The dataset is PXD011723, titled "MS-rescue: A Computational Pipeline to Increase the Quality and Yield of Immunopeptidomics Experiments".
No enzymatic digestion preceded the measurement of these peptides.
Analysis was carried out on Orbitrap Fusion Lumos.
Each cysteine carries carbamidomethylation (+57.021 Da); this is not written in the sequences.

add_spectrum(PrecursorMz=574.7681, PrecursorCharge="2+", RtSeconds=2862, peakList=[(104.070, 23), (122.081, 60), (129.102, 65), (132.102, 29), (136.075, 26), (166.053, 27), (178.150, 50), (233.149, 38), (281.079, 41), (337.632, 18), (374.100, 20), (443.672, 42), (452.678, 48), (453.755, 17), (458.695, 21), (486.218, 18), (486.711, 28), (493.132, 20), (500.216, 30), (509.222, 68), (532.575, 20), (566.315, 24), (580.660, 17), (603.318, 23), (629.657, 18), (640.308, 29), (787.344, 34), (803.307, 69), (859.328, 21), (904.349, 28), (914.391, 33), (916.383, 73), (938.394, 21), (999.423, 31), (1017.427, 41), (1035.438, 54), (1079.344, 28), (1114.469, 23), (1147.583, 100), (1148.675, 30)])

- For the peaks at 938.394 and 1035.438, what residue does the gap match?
  The gap comes to 97.044. The residue that fits is proline (P), residue mass 97.053.

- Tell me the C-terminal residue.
  Residue: leucine or isoleucine (L/I).

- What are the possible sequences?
  LPYHEM(ox)ETL
Estimated confidence: 99%

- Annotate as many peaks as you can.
  132.102 y1
233.149 y2
509.222 y4
938.394 y7
1035.438 y8
640.308 b5
787.344 b6
916.383 b7
458.695 b7++
1017.427 b8
999.423 b8-H2O
500.216 b8-H2O++
136.075 imm Y